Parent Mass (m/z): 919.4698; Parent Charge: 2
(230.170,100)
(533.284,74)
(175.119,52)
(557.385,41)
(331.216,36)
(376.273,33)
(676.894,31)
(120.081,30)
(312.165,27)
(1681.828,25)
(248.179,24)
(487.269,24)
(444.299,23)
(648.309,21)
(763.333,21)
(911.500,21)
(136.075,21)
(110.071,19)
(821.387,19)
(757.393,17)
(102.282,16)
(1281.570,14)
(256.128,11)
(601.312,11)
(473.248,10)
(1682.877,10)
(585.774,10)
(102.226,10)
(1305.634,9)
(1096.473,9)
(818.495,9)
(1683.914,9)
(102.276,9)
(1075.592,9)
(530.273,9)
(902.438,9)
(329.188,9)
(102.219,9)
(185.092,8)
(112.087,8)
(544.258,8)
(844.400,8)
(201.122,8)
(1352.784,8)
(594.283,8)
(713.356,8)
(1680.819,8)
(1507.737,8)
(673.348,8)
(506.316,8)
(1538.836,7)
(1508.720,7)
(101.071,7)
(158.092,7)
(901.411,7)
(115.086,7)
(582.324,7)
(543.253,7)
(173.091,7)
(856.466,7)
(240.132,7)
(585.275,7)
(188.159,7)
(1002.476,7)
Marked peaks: y1+ +R = 175.119; y3+ +PG = 329.188; y5+ +GF = 533.284; y6+ +D = 648.309; y7+ +D = 763.333; b1+ +[+229.1629]-T = 331.216; b2+ +I = 444.299; b3+ +L = 557.385; b5+ +FN = 818.495; b8+ +AAD = 1075.592; b10+ +DD = 1305.634; y1-NH3+ = 158.092; y3-NH3+ = 312.165; Imm-R-NH3 = 112.087; Imm-F = 120.081; cleaved tag = 230.170
Possible sequences: {"[+229.1629]-TILFNAADDDGFPGR": "almost certain, 99%"}
Formula: C79[13C]4H125N20[15N]O26; Error: +2.2 ppm; Cleavages seen: 9 of 14; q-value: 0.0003; Protein: Universal stress protein (D0Y83_07775, A0A3T1CHB1); Residues: 3-17; Observed mass: 1836.925 Da; Residues whose order the peaks leave open: F4-N5, A6-D8, G11-F12, P13-G14

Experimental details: The sample is from Qipengyuania flava. Experimental condition: strain: 21-3; genome: CP032228; material: cells; genotype: wild type; medium: 2216E marine broth in artificial seawater. Digestion protease: trypsin. Which instrument and fragmentation? Q Exactive Plus and HCD.